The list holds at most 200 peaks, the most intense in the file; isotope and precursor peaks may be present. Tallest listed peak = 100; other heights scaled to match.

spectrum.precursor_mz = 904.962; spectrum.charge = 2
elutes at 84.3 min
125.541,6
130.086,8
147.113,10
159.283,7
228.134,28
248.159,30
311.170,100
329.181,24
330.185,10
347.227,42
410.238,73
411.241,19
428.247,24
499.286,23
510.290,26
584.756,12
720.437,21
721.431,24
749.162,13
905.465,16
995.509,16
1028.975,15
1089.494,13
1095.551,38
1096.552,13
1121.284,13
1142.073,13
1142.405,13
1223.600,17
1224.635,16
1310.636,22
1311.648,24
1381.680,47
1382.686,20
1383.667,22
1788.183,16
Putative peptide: [Carbamyl]-AITVASQTNC[Carbamidomethyl]PLYVTK, probability 85%
Modifications: carbamylation on the N-terminus and carbamidomethylation on C10
Matched intensity: 73%
Backbone bonds with an ion: 11 of 15
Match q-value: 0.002
Source protein: Dihydropyrimidinase-related protein 3 (Dpysl3, Q62188)
Annotation: 130.086: y1-NH3, 147.113: y1, 228.134: b2, 248.159: y2, 311.170: b3-H2O, 329.181: b3, 330.185: b3 M+1, 347.227: y3, 410.238: b4-H2O, 411.241: b4-H2O M+1, 428.247: b4, 499.286: b5, 510.290: y4, 1089.494: b10, 1095.551: y9, 1096.552: y9 M+1, 1223.600: y10, 1310.636: y11, 1311.648: y11 M+1, 1381.680: y12, 1382.686: y12 M+1

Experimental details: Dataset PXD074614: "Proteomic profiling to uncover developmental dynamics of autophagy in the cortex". The sample material stems from Mus musculus. Recorded for this sample: material: cortical synaptosomes; genotype: wild type; time: postnatal day 5. The digestion used trypsin. Recorded on Q Exactive.